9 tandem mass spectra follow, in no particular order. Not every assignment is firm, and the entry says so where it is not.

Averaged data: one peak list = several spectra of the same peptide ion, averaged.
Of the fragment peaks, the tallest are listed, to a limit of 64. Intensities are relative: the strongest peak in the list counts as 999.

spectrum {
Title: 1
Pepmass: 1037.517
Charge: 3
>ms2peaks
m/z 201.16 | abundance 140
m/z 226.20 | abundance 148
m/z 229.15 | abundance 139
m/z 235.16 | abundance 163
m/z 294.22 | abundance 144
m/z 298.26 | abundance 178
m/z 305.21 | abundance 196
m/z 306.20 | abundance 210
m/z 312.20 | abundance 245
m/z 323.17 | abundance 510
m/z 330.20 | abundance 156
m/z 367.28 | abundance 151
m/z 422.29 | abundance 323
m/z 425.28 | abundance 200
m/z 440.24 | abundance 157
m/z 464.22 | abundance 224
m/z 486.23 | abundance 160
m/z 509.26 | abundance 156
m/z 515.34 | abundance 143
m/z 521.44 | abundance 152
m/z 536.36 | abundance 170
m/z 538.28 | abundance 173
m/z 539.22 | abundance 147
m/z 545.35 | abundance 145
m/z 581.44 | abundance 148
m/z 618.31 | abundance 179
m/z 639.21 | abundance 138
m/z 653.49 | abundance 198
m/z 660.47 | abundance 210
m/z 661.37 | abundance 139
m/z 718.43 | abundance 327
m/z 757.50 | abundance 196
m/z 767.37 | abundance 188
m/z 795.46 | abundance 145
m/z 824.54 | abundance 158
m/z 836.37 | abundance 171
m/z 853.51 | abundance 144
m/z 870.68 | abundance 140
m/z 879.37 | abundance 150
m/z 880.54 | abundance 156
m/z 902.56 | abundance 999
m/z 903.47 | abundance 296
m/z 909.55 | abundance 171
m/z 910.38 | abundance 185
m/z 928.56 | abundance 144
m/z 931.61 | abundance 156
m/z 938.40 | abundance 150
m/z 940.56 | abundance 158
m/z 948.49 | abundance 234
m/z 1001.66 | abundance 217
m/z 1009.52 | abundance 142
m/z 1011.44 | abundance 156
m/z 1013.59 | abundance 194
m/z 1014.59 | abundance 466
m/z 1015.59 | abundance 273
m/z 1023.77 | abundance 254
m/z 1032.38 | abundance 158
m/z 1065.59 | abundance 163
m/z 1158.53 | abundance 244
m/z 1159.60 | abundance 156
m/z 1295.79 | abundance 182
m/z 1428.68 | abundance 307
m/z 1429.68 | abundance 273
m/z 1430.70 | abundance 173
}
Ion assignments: 294.22 -> y2 +FK, 422.29 -> y3 +Q, 536.36 -> y4 +N, 795.46 -> y7 +AGM, 910.38 -> y8 +N(deam), 1011.44 -> y9 +T, 1158.53 -> y10 +F, 1023.77 -> y18^2+, 1295.79 -> y24^2+, 323.17 -> b3 +GHQ, 521.44 -> b5 +VV, 853.51 -> b9, 1065.59 -> b11 +LV, 1014.59 -> y18-18^2+, 305.21 -> b3-18, 836.37 -> b9-17, 948.49 -> b10-18, 1159.60 -> y10 isotope
Ranking:
1. GHQVVASSSLVPHNDPTLLFTN(deam)AGMNQFK | 0.85
2. none of these | 0.15

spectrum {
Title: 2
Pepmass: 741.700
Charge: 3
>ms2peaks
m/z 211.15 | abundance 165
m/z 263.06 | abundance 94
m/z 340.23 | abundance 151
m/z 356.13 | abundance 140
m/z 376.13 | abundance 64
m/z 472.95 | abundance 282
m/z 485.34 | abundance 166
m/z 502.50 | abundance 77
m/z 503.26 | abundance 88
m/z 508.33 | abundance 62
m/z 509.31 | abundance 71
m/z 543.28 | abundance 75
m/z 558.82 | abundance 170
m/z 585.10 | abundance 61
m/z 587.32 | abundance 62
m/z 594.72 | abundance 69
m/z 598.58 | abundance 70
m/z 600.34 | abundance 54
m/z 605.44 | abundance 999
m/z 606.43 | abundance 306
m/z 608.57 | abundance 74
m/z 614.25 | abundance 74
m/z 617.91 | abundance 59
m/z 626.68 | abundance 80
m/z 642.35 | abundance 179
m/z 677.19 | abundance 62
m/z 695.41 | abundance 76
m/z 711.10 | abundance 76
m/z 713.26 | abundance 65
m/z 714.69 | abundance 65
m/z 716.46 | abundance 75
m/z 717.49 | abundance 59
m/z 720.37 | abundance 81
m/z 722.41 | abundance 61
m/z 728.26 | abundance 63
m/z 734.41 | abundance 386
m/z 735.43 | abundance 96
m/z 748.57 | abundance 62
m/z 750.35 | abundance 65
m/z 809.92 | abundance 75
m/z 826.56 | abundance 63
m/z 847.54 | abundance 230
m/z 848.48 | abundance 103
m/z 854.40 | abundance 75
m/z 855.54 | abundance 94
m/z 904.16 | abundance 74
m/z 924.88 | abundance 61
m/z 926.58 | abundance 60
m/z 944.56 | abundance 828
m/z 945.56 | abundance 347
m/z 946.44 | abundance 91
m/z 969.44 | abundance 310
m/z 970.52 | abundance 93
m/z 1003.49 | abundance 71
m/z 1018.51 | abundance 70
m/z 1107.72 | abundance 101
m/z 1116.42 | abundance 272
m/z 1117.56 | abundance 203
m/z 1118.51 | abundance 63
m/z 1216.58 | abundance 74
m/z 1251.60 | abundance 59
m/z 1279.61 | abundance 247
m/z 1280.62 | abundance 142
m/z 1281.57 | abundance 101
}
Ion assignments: 728.26 -> y7, 847.54 -> y8 +L(+6), 944.56 -> y9 +P, 472.95 -> y9^2+, 1107.72 -> y10 +Y, 543.28 -> b5, 642.35 -> b6 +V, 854.40 -> b8 +VI, 969.44 -> b9 +D, 1116.42 -> b10 +M(ox), 558.82 -> b10^2+, 1279.61 -> b11 +Y, 748.57 -> b13^2+ +PL(+6), 340.23 -> y3-18, 926.58 -> y9-18, 485.34 -> b9^2+ or y5-17, 848.48 -> y8 isotope, 945.56 -> y9 isotope, 970.52 -> b9 isotope, 1117.56 -> b10 isotope, 1280.62 -> b11 isotope
Ranking:
1. GQYGHVVIDM(ox)YPL(+6)EPGSNPK | 0.90

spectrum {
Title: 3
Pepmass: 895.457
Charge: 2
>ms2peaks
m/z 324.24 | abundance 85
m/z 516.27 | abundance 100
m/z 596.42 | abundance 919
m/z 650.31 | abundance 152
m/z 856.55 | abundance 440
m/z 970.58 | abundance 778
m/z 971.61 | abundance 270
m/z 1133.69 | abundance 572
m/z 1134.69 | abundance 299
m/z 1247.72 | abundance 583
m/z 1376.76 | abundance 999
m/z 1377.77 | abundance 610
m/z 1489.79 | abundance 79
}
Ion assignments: 596.42 -> y6, 856.55 -> y8 +FI, 970.58 -> y9 +N, 1133.69 -> y10 +Y, 1247.72 -> y11 +N, 1376.76 -> y12 +E, 1489.79 -> y13 +I, 971.61 -> y9 isotope, 1134.69 -> y10 isotope, 1377.77 -> y12 isotope
Ranking:
1. N(deam)GAGIENYNFITTAGL(+6)K | 0.90

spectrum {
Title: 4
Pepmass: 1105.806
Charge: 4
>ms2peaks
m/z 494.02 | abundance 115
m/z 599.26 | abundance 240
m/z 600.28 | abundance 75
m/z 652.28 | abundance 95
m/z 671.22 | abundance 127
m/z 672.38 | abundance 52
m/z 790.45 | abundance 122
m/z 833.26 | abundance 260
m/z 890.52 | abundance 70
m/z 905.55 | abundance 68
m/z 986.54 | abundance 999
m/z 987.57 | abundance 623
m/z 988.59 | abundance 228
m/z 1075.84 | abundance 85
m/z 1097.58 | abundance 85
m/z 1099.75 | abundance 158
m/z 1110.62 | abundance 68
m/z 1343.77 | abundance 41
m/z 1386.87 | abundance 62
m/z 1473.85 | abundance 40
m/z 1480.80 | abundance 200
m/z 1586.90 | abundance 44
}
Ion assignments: 790.45 -> y9, 986.54 -> y11 +PV, 494.02 -> y11^2+, 1099.75 -> y12 +I, 599.26 -> b6, 833.26 -> b8 +AY, 671.22 -> y8-18, 652.28 -> b7-18, 1480.80 -> b15-18, 600.28 -> b6 isotope, 987.57 -> y11 isotope
Ranking:
1. Q(pyro)VSGDEAYLEAAPLAELHAPAGMILPVTSGDYAIPVTNGSGAVGK | 0.60
2. none of these | 0.40

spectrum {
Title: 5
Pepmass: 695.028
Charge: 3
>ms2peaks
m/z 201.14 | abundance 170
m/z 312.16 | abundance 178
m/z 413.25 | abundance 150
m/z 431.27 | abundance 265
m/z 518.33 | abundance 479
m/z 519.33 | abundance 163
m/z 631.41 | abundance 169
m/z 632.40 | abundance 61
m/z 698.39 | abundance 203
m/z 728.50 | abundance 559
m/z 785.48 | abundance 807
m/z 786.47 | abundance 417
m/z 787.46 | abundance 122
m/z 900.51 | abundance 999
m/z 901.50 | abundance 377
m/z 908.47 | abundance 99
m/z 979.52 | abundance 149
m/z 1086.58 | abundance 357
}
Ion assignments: 431.27 -> y4, 518.33 -> y5 +S, 631.41 -> y6 +L, 728.50 -> y7 +P, 785.48 -> y8 +G, 900.51 -> y9 +D, 1086.58 -> y10 +W, 201.14 -> b2 +LS, 413.25 -> y4-18, 908.47 -> b9-18, 979.52 -> b10-18, 519.33 -> y5 isotope, 632.40 -> y6 isotope, 786.47 -> y8 isotope, 901.50 -> y9 isotope
Ranking:
1. LSLATPVDEAWDGPLSLNGK | 0.90

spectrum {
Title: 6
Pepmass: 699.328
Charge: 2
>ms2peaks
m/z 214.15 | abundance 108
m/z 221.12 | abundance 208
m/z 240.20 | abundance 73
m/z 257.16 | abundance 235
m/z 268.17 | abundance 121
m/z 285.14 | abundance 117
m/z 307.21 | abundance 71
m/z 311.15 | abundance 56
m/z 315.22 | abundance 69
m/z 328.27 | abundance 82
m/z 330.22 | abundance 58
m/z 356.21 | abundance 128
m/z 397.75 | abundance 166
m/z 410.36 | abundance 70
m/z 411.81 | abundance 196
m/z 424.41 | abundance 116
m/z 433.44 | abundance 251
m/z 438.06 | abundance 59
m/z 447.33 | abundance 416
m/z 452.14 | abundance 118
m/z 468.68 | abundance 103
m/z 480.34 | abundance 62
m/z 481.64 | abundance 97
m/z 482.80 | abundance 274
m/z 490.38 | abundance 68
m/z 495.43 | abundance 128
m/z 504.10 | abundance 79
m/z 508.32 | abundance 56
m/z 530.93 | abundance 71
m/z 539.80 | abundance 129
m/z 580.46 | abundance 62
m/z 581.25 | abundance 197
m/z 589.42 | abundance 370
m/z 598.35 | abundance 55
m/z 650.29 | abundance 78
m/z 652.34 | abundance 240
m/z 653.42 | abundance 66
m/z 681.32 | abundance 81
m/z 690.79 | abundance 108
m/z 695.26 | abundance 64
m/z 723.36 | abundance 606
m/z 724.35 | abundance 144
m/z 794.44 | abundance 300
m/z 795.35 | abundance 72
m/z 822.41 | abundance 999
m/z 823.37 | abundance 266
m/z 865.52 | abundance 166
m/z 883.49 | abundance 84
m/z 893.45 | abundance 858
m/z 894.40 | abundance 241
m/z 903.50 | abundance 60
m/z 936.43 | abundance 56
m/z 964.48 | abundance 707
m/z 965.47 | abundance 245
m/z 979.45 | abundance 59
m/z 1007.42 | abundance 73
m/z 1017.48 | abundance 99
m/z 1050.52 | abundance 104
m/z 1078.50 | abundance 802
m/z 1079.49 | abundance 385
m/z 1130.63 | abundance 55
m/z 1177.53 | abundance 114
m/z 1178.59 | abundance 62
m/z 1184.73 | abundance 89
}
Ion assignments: 221.12 -> y2 +AM, 315.22 -> b4, 452.14 -> b5 +H, 581.25 -> b6 +E, 652.34 -> b7 +A, 723.36 -> b8 +A, 822.41 -> b9 +V, 411.81 -> b9^2+, 893.45 -> b10 +A, 447.33 -> b10^2+, 964.48 -> b11 +A, 482.80 -> b11^2+, 1078.50 -> b12 +N, 539.80 -> b12^2+, 1177.53 -> b13 +V, 589.42 -> b13^2+, 695.26 -> a8, 794.44 -> a9, 936.43 -> a11, 1050.52 -> a12, 653.42 -> b7 isotope, 724.35 -> b8 isotope, 823.37 -> b9 isotope, 894.40 -> b10 isotope, 965.47 -> b11 isotope, 1079.49 -> b12 isotope, 1178.59 -> b13 isotope
Ranking:
1. GDAAHEAAVAANVAM | 0.99

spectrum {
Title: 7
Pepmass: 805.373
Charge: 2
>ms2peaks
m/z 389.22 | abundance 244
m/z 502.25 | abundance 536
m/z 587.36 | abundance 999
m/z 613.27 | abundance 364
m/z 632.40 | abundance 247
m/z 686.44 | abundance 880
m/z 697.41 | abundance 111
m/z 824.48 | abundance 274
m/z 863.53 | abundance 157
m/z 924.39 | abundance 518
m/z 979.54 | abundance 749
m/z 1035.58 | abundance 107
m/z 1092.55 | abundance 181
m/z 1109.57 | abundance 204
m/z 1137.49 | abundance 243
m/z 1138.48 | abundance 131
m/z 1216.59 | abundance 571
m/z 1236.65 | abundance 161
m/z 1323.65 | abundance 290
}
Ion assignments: 587.36 -> y6, 686.44 -> y7 +V, 979.54 -> y10 +VGH, 502.25 -> b5, 924.39 -> b9, 1137.49 -> b11 +VN, 863.53 -> y9-17, 613.27 -> b6-18, 1109.57 -> a11, 1138.48 -> b11 isotope
Ranking:
1. Q(pyro)MGN(deam)SEVGHVNLGAGR | 0.90

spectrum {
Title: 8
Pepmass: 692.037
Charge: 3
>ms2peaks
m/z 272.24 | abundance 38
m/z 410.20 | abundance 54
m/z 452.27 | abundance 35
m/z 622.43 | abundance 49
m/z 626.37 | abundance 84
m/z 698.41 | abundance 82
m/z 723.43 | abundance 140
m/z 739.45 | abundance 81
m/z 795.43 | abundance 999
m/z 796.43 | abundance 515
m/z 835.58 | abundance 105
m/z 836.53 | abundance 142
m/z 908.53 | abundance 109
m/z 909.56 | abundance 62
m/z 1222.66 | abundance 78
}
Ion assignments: 698.41 -> y5, 795.43 -> y6 +P, 908.53 -> y7 +L, 739.45 -> b7, 272.24 -> y2-17, 622.43 -> b6-18, 835.58 -> b8-18, 836.53 -> b8-17, 796.43 -> y6 isotope, 909.56 -> y7 isotope
Ranking:
1. QLLIDGVNPDTLPVYFNR | 0.60
2. none of these | 0.40

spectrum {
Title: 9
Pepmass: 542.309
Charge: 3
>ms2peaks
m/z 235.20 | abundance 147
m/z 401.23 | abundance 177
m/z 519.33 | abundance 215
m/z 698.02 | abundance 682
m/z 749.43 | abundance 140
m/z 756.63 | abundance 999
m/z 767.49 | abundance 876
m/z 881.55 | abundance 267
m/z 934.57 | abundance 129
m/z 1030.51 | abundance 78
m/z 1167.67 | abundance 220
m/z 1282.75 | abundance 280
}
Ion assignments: 767.49 -> y6, 1167.67 -> y10, 1282.75 -> y11 +D, 756.63 -> y13^2+ +TQ, 749.43 -> y6-18
Ranking:
1. LTQDSSLLHQHVL(+6)K | 0.90

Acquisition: Species of origin: Escherichia coli. Peptides were fragmented with HCD. Fragment tolerance: 0.5 m/z.